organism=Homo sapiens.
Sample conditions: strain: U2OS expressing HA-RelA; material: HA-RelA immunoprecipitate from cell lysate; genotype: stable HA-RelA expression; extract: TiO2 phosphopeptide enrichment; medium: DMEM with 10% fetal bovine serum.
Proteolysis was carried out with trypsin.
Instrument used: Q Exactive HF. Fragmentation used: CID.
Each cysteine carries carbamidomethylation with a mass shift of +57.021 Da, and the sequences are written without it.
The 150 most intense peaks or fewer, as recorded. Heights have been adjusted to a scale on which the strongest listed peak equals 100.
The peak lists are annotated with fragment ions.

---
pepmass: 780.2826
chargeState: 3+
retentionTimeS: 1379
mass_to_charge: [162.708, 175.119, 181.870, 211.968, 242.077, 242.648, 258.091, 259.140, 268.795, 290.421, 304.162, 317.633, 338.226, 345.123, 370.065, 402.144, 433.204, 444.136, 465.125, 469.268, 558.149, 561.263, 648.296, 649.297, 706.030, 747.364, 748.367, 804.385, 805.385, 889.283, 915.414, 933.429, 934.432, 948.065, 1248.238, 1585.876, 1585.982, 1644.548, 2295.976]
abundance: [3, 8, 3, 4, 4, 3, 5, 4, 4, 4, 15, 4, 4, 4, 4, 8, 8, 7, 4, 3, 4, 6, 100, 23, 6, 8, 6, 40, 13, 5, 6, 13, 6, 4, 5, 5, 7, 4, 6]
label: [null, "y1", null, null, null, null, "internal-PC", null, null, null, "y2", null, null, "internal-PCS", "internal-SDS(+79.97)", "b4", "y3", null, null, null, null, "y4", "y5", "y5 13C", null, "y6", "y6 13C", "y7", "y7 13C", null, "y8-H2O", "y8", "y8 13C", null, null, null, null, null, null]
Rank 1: SGPCSSSSDSDS(+79.97)GDEGVSQEER
Certainty: 20%
Alternatives: SGPCSSSSDS(+79.97)DSGDEGVSQEER, 15%; SGPCSSS(+79.97)SDSDSGDEGVSQEER, 15%; SGPCSSSS(+79.97)DSDSGDEGVSQEER, 15%
The doubt is over which residue is modified.